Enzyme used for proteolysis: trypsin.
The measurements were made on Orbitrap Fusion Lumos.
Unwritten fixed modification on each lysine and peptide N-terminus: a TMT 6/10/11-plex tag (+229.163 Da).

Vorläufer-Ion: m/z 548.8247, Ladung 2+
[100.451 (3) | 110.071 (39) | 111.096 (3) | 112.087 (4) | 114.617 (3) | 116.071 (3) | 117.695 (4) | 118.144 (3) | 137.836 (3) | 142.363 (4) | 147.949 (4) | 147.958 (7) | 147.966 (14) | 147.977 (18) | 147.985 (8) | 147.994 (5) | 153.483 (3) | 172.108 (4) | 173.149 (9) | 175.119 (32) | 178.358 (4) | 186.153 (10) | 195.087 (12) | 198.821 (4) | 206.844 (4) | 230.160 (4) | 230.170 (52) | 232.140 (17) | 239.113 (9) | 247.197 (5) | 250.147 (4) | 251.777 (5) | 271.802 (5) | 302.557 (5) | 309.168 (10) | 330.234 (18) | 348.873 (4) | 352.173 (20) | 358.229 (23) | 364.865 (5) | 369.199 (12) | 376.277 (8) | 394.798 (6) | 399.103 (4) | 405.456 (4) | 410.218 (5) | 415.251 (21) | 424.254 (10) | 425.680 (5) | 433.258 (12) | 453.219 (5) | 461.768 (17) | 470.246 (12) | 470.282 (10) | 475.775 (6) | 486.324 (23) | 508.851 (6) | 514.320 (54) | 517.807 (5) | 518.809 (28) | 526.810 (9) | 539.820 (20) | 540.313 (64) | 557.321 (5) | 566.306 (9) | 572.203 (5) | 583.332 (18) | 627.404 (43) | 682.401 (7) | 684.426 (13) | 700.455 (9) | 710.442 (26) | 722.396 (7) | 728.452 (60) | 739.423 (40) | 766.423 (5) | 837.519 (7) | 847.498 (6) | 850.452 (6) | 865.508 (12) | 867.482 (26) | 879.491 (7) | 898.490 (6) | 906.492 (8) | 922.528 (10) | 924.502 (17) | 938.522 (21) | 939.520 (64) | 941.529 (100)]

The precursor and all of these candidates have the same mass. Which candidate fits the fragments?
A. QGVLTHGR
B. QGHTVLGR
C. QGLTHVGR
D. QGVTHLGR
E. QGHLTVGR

A (QGVLTHGR). b and y ion matches: 16 for A, 10 for B, 10 for C, 12 for D and 10 for E.

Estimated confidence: 0.99
Peaks accounted for:
imm. H 110.071
imm. R-NH3 112.087
y1 175.119
HG internal 195.087
cleaved tag 230.170
y2 232.140
TH internal 239.113
a1 330.234
y3-NH3 352.173
b1 358.229
y3 369.199
b2 415.251
b6-H2O²⁺ 424.254
b6²⁺ 433.258
y4-NH3 453.219
b7²⁺ 461.768
y4 470.246
a3 486.324
b3 514.320
parent-H2O²⁺ 539.820
parent-NH3²⁺ 540.313
y5-NH3 566.306
y5 583.332
b4 627.404
y6 682.401
a5 700.455
b5-H2O 710.442
y7-NH3 722.396
b5 728.452
y7 739.423
a6 837.519
b6-H2O 847.498
b6 865.508
b7 922.528